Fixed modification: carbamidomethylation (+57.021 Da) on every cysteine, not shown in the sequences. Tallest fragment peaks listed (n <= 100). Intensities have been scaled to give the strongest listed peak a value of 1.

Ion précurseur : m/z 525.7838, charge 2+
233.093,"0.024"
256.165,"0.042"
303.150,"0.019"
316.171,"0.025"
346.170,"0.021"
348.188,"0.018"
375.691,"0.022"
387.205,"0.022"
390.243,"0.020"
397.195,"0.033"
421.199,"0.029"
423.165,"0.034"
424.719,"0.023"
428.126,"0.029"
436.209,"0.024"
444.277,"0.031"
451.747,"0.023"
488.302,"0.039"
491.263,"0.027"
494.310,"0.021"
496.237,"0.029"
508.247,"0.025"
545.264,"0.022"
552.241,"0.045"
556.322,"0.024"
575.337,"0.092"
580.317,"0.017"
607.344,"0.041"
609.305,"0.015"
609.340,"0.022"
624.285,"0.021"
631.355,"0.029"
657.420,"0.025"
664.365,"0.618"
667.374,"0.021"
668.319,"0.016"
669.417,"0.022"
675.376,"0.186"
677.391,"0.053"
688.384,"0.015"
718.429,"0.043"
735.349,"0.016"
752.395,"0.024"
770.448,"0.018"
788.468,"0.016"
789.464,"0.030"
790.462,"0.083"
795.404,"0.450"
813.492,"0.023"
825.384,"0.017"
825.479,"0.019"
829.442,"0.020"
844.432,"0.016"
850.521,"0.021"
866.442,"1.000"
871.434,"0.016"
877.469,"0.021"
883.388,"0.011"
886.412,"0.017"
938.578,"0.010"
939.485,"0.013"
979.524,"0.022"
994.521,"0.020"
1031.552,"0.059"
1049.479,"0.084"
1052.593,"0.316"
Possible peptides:
* ALAMGYKPK(+72.02) (confidence 60%)
* ALAMGYK(+72.02)PK (confidence 30%)
Source protein: Trifunctional enzyme subunit beta, mitochondrial (Hadhb, Q99JY0) | Protein's organism: Mus musculus | Measured neutral mass: 1049.553 Da
Interpreted peaks (first sequence):
444.277 → y3
607.344 → y4
664.365 → y5
795.404 → y6
866.442 → y7
979.524 → y8
256.165 → b3
387.205 → b4
316.171 → int LAM

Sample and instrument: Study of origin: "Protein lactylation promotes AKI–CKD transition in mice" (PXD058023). Organism(s): Mus musculus. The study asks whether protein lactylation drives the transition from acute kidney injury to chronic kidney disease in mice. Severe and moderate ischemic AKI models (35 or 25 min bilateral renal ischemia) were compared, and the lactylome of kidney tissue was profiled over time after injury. Proteins were digested with trypsin. Instrument | timsTOF Pro. Multiply charged fragments may be listed at their singly charged m/z, since the data were charge-deconvoluted.